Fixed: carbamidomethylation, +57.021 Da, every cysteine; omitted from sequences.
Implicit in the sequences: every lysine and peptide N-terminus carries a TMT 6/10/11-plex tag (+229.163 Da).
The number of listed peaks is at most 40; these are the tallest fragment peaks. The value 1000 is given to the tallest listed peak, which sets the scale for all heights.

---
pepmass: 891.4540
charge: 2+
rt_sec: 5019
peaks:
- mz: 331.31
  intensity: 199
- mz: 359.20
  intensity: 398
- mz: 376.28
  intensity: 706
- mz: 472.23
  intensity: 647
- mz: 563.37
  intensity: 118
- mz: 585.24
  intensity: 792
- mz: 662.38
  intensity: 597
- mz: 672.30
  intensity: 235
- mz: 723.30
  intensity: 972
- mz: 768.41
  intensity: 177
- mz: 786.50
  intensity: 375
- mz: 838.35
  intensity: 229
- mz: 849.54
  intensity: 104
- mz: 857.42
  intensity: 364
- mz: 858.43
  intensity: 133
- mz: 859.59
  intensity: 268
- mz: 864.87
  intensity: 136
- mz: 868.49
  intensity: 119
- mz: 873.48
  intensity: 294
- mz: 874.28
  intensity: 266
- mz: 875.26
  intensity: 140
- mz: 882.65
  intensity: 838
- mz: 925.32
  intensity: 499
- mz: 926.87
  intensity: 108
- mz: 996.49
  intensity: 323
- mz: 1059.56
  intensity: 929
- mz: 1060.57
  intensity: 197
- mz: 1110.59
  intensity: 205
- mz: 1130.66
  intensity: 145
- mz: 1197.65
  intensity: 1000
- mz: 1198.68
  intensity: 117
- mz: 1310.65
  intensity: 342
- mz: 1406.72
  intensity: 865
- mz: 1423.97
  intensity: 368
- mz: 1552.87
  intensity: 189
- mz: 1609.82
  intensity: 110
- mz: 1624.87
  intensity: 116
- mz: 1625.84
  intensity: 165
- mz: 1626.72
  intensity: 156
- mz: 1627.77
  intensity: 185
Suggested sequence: unassigned
Measured neutral mass: 1780.893 Da

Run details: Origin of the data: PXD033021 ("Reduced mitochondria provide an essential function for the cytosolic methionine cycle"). Material from Paratrimastix pyriformis was analysed. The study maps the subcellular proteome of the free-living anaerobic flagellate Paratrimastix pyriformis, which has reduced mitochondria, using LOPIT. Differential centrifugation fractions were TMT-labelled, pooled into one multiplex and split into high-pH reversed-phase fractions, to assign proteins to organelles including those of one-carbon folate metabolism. Recorded for this sample: material: cells; tmt channels: differential centrifugation subcellular fractions (LOPIT). The enzyme used for digestion was trypsin. Mass spectrometer: Orbitrap Fusion. Fragmentation method: CID. The fragment scans are low resolution (about ±0.5 m/z).